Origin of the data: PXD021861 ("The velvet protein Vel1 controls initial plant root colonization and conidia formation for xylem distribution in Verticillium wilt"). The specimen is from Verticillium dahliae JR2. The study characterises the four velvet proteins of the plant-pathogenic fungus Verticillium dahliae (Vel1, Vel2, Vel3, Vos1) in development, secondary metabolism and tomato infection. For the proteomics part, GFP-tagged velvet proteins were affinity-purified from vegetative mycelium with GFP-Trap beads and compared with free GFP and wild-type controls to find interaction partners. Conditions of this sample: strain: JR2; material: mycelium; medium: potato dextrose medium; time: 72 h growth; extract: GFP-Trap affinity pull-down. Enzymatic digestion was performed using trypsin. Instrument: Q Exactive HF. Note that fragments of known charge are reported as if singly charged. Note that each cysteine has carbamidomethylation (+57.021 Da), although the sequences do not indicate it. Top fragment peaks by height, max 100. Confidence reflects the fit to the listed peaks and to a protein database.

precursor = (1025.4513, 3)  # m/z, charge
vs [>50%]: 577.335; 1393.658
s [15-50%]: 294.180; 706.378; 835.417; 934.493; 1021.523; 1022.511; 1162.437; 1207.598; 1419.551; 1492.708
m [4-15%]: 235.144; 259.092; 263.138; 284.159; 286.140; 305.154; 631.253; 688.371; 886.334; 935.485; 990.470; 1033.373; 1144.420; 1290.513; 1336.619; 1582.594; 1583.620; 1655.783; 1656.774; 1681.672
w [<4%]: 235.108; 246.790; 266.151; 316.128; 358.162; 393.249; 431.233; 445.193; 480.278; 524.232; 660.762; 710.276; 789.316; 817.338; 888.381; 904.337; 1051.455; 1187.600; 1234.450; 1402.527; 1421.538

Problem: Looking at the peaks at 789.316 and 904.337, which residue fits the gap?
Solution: For a gap of 115.021, the match is aspartate (D), with residue mass 115.027.

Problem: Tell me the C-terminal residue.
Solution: K = lysine.

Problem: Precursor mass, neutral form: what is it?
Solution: A neutral mass of 3073.332 Da follows from (m/z − 1.00728) × 3.

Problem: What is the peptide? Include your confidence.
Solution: ETDGEKEDEEWAYVGEWSVEEPSVFK
Est. probability: 0.99

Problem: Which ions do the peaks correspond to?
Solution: 235.108 is int. AY; 235.144 is int. YV-CO; 259.092 is int. EE; 263.138 is int. YV; 266.151 is int. PSV-H2O; 284.159 is int. PSV; 286.140 is int. VGE; 294.180 is y2; 316.128 is int. EW; 358.162 is int. VEE; 393.249 is y3; 445.193 is int. SVEE; 480.278 is y4; 577.335 is y5; 688.371 is y6-H2O; 706.378 is y6; 710.276 is b12 2+; 789.316 is b7; 835.417 is y7; 886.334 is b8-H2O; 904.337 is b8; 934.493 is y8; 1021.523 is y9; 1144.420 is b10-H2O; 1162.437 is b10; 1207.598 is y10; 1336.619 is y11; 1393.658 is y12; 1402.527 is b12-NH3; 1419.551 is b12; 1492.708 is y13; 1582.594 is b13; 1655.783 is y14; 1656.774 is y14 iso1; 1681.672 is b14

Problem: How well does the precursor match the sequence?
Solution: The calculated m/z equals 1025.4524; accordingly, the error equals -1.0 ppm.

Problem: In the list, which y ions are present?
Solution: y2, y3, y4, y5, y6, y7, y8, y9, y10, y11, y12, y13 and y14.